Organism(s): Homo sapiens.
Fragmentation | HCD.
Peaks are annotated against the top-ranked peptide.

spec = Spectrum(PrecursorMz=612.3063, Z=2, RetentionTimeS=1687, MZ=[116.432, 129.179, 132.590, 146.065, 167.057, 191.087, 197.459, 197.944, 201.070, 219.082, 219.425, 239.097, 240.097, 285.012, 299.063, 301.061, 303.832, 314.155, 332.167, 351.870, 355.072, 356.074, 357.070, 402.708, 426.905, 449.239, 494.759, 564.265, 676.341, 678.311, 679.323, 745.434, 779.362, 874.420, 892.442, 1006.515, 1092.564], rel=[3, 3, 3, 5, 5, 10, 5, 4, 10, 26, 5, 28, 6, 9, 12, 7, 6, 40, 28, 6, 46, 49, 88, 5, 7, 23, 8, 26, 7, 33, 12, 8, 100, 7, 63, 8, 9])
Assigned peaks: y4+ = 449.239, y5+ = 564.265, y6+ = 678.311, y7+ = 779.362, y8+ = 892.442, y10+ = 1092.564, b2+ = 219.082, b3+ = 332.167, y9-NH3++ = 494.759, b2-H2O+ = 201.070, b3-H2O+ = 314.155, a2+ = 191.087
Top hit: MSILTNN[Deamidated]NTSK - 95%
PTMs: deamidation on N7
Calculated mass: 1222.5864 Da
Mass error: +9.5 ppm
Intensity explained: 52%
Protein match: Putative methyltransferase NSUN7 (NSUN7, Q8NE18)
Location: 310-320
Observed mass: 1222.598 Da
Order not shown by the fragments: N8-K11